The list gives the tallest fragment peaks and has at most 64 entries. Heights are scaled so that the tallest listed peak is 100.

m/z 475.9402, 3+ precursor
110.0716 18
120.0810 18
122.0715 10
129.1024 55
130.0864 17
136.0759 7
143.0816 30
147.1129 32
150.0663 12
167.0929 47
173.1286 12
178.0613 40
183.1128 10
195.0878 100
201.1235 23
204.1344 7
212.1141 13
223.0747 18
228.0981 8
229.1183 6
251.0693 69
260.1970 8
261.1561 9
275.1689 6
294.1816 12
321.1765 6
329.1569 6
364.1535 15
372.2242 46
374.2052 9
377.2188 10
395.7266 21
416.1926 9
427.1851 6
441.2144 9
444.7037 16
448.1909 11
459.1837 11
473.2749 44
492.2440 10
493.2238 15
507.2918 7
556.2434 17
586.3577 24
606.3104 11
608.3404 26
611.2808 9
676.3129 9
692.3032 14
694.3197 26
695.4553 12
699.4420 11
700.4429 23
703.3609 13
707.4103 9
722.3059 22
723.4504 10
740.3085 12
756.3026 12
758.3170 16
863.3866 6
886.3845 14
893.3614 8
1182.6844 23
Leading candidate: DKLRPLPLGDSSK - 0.90
Modified residues: none
Elemental formula: C62H108N18O20
Theoretical neutral mass: 1424.7987 Da
Mass error: +0.0 ppm
Share of listed intensity explained: 17%
Cleavages seen: 6 of 12
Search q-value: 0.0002
From protein: 2-alkenal reductase (NCAV_1083, A0A2K5ARH5)
Position in protein: 158-170
Taxon: Candidatus Nitrosocaldus
Order not fixed by the main ion series: D1-K2, L3-L6, G9-D10
Peak annotations: y1-H2O 129.1024, y1-NH3 130.0864, y1 147.1129, y3 321.1765, y5 493.2238, y6 606.3104, a6 695.4553, y7 703.3609, b6 723.4504, y11 1182.6844

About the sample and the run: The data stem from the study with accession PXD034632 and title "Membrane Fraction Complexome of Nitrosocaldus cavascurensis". Biological source: Candidatus Nitrosocaldus cavascurensis. Enzyme used for proteolysis: trypsin. The instrument used was Q Exactive HF. Charge deconvolution was applied to those fragments whose charge was readable.